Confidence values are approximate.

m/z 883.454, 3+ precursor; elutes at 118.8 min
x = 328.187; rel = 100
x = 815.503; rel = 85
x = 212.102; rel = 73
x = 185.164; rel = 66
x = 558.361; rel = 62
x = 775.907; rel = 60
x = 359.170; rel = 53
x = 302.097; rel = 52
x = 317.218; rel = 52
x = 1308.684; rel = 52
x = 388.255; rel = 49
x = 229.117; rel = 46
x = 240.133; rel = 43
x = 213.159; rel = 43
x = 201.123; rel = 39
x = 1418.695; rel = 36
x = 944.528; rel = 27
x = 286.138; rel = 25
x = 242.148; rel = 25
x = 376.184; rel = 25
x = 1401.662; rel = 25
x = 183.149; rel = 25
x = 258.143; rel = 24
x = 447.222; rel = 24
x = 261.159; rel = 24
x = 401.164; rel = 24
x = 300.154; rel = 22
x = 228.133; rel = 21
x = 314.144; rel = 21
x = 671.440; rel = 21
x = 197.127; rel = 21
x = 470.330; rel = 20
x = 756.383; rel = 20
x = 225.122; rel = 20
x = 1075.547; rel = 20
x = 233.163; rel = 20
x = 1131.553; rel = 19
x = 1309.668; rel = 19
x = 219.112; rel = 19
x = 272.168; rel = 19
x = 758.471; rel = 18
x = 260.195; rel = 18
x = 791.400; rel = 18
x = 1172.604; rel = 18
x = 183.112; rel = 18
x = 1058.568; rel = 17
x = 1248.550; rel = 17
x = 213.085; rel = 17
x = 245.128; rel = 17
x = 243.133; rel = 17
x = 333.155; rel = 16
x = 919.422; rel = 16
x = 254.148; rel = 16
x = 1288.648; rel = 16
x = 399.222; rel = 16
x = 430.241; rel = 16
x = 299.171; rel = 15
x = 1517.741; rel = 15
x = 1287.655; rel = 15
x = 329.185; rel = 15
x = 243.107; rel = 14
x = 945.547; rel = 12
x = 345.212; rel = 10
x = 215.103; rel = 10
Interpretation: IVDLFANPNFVMDNNEGSLGLAGLK, 0.99
Mods: none | Formula: C118H186N30O37S | Backbone bonds with an ion: 15 of 24 | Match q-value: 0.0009 | Measured neutral mass: 2647.340 Da | Specificity: one end was not made by the enzyme | Order taken from the database: I1-V2, L4-F10, G20-L21, L24-K25
Fragment matches:
328.187 → b3
815.503 → y9
185.164 → a2
558.361 → y6
359.170 → int PNF
317.218 → y3
388.255 → y4
240.133 → int GSL-H2O
213.159 → b2
1418.695 → y14
944.528 → y10
242.148 → int GLA
376.184 → int DLF
1401.662 → y14-NH3
258.143 → int GSL
447.222 → int DLFA
671.440 → y7
756.383 → b7-NH3
758.471 → y8
260.195 → y2
1172.604 → y12
1058.568 → y11
333.155 → int FAN
1288.648 → y13 M+1
299.171 → int GLAG
1517.741 → y15
1287.655 → y13

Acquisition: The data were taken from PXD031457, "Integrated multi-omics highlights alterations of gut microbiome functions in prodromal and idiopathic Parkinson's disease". Proteolysis: trypsin. The spectra were recorded on Q Exactive HF.